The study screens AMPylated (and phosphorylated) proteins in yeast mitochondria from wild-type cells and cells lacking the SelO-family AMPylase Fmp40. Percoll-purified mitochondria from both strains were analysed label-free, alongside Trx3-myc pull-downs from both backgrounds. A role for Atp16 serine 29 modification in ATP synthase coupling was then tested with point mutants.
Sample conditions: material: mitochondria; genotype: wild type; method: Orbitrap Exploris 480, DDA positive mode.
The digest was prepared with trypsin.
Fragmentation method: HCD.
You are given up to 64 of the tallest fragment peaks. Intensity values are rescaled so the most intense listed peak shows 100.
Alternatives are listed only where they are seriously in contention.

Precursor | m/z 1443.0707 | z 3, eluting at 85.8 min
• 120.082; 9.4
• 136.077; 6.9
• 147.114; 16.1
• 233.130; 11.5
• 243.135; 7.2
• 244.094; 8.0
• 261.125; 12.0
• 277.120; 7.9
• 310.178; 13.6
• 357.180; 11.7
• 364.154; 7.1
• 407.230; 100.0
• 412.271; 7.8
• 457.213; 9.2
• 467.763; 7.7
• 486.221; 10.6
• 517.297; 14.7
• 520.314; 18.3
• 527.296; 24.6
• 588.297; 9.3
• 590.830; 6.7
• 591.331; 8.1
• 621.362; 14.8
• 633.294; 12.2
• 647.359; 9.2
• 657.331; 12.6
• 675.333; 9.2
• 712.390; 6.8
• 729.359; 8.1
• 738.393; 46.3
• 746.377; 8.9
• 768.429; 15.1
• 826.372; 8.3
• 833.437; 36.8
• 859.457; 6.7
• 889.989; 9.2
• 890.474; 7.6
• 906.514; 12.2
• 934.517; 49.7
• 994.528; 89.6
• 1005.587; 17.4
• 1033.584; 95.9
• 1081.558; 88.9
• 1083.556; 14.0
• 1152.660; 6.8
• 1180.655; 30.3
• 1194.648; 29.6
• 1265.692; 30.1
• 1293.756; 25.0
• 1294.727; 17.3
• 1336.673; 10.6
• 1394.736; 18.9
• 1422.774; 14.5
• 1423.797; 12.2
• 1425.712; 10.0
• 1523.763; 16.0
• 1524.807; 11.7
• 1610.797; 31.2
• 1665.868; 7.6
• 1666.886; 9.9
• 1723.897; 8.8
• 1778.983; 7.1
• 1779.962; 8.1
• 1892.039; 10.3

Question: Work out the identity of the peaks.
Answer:
m/z 120.082: imm(F)
m/z 136.077: imm(Y)
m/z 147.114: y1
m/z 233.130: int(PY-CO)
m/z 243.135: int(LE)
m/z 244.094: int(EN)
m/z 261.125: int(PY)
m/z 277.120: int(FE)
m/z 310.178: y2
m/z 357.180: int(LEN)
m/z 364.154: int(ESF)
m/z 407.230: y3
m/z 412.271: b4
m/z 467.763: b9^2
m/z 486.221: int(LENE)
m/z 517.297: b10^2
m/z 520.314: y4
m/z 527.296: b5
m/z 590.830: b11^2
m/z 591.331: b11^2+i
m/z 621.362: y5
m/z 738.393: b7
m/z 768.429: y6
m/z 833.437: b15^2
m/z 889.989: b16^2
m/z 906.514: a9
m/z 934.517: b9
m/z 994.528: y8
m/z 1005.587: a10
m/z 1033.584: b10
m/z 1081.558: y9
m/z 1152.660: a11
m/z 1180.655: b11
m/z 1194.648: y10
m/z 1265.692: y11
m/z 1293.756: b12
m/z 1394.736: y12
m/z 1422.774: b13
m/z 1523.763: y13
m/z 1610.797: y14
m/z 1665.868: b15
m/z 1723.897: y15
m/z 1892.039: b17

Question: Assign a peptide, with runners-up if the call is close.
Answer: AAIRDPNPVVFLENELLYGESFEISEEALSPEFTLPYK
ID confidence: 99%

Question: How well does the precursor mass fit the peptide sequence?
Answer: Computed m/z 1443.0614, giving +6.4 ppm error.

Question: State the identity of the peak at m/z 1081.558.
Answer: m/z 1081.558: y9, the last 9 residues (SPEFTLPYK), charge 1+.

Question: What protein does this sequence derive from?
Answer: Pyruvate dehydrogenase E1 component subunit beta, mitochondrial (PDB1, P32473), residues 195 to 232.